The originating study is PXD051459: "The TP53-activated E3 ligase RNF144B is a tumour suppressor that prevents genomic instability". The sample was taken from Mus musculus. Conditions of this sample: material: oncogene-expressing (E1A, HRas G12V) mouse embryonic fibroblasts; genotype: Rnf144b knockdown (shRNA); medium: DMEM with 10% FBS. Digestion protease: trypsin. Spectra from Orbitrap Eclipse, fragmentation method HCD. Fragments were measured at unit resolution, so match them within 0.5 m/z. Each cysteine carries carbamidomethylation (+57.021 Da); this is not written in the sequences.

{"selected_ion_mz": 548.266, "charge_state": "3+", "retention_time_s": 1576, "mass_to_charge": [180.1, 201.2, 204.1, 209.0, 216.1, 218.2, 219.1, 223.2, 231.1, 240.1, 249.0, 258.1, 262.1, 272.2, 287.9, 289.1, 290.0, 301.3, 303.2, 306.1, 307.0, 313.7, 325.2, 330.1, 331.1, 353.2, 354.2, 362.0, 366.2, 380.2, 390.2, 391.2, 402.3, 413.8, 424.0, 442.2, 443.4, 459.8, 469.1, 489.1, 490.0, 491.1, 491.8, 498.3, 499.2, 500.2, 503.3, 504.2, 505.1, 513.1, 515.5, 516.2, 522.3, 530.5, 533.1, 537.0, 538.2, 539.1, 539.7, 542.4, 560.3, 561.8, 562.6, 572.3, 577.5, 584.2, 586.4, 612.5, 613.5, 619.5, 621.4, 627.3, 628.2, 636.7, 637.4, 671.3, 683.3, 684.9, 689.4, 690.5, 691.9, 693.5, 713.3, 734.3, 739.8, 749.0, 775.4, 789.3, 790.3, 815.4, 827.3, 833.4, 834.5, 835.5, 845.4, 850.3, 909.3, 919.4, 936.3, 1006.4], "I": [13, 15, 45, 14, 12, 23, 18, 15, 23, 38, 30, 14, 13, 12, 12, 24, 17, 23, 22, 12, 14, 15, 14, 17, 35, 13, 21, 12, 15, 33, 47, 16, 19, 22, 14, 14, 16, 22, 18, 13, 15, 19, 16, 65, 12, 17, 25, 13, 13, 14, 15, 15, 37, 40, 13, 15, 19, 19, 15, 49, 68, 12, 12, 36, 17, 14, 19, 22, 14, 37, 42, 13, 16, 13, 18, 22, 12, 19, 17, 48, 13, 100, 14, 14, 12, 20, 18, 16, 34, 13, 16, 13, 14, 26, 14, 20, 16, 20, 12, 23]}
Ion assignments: 204.1 is y2, 258.1 is b2, 303.2 is y3, 390.2 is y4, 391.2 is y4 iso1, 500.2 is b4, 503.3 is y5, 560.3 is y6, 572.3 is y11²⁺, 627.3 is b11²⁺, 693.5 is y13²⁺, 775.4 is y8, 1006.4 is y10
Best candidate: EQLEHACSQGISVGK
Estimated probability: 99%
PTMs: only the fixed ones; Monoisotopic mass: 1641.7781 Da; Bonds covered: 9 of 14; Protein: Serine/threonine-protein kinase MRCK gamma (Cdc42bpg, Q80UW5); Residues: 616-630; Taxon: Mus musculus; Observed mass: 1641.776 Da